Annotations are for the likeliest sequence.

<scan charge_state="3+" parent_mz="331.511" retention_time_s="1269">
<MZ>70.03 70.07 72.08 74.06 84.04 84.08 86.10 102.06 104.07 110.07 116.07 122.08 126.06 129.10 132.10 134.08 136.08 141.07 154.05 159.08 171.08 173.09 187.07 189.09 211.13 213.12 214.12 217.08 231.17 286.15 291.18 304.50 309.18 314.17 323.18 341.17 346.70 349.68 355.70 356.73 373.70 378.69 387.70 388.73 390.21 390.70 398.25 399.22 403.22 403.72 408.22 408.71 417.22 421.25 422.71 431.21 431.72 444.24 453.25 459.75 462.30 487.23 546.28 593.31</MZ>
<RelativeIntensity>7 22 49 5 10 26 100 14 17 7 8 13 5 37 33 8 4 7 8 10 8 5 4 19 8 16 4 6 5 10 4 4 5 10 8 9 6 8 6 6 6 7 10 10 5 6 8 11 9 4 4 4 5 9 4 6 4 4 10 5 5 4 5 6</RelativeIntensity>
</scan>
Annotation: imm V = 72.08, imm E-H2O = 84.04, imm K-NH3 = 84.08, imm L/I = 86.10, imm E = 102.06, y1 = 132.10, a2 = 189.09, b2 = 217.08, y2 = 231.17, y6-CH4SO^2+ = 356.73, y6^2+ = 388.73, y7-CH4SO^2+ = 421.25, b7-NH3^2+ = 422.71, b7^2+ = 431.21, y7-H2O^2+ = 444.24, y7^2+ = 453.25, b4 = 487.23, int. RNM(ox)K = 546.28
Candidates:
  SERNM(ox)KVL [99%]
PTMs: oxidation on M5
Matched intensity: 46%
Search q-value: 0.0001
Source protein: Peptidyl-prolyl cis-trans isomerase B (PPIB, P23284)
Taxon: Homo sapiens
Observed mass: 991.511 Da

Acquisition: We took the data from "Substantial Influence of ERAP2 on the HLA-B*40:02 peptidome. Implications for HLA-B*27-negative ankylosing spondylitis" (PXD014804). In terms of species, the sample is from Homo sapiens. Sample conditions: strain: HMy2.C1R transfected with HLA-B*40:02; material: B lymphoblastoid cells; extract: HLA class I-bound peptides (W6/32 immunoaffinity, acid elution). The peptides under study were measured in the absence of a protease digestion step. Peptides were fragmented with HCD and the spectra were recorded on Q Exactive.